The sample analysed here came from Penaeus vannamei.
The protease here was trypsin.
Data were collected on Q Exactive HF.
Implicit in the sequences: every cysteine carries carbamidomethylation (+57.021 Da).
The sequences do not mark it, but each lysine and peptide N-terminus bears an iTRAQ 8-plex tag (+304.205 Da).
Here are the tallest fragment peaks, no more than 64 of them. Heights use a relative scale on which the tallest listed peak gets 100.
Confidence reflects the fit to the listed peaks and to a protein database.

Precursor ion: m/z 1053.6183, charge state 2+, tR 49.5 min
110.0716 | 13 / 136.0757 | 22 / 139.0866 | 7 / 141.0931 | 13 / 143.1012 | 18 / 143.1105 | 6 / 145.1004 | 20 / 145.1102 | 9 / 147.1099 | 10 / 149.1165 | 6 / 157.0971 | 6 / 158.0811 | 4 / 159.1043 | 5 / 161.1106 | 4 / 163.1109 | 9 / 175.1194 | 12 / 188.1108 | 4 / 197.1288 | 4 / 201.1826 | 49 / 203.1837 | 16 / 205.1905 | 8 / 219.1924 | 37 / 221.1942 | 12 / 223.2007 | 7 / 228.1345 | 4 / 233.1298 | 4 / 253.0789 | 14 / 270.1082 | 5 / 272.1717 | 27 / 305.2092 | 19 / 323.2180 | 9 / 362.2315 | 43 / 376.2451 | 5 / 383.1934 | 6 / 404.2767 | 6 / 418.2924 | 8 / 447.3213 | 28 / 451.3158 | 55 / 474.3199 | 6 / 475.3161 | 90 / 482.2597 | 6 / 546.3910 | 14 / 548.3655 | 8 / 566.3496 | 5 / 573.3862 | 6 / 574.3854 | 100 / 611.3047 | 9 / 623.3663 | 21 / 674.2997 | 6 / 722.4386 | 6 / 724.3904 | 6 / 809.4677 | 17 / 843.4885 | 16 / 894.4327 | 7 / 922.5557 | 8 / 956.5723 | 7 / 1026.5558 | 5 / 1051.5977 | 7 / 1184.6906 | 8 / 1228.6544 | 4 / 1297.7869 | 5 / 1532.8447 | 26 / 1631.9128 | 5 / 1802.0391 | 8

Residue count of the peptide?
It contains 15 residues.

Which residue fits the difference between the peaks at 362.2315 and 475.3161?
Delta = 113.0846; match: leucine or isoleucine (L/I) (residue mass 113.0841).

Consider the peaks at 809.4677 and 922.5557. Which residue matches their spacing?
With a residue mass of 113.0841, leucine or isoleucine (L/I) matches the gap of 113.0880.

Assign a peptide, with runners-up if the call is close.
GIVPGDIVEISVGDK
Confidence in the match: 99%

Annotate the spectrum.
574.39 b3, 475.32 b2, 451.32 y1, 362.23 b1, 447.32 a2, 1532.84 y12, 623.37 y3, 809.47 y5, 843.49 b6, 546.39 a3, 611.30 internal PGDIVE, 1184.69 b9, 922.56 y6, 1051.60 y7, 956.57 b7, 722.44 y4, 482.26 internal PGDIV, 383.19 internal PGDI, 157.10 internal VG, 270.11 internal PGD, 566.35 y2, 1631.91 y13, 1297.79 b10, 197.13 internal VP

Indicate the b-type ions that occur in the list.
b1, b2, b3, b6, b7, b9 and b10.

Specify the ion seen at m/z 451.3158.
The identity of the m/z 451.3158 peak is y1: the last residue (K), charge 1+.

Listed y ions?
y1, y2, y3, y4, y5, y6, y7, y12 and y13.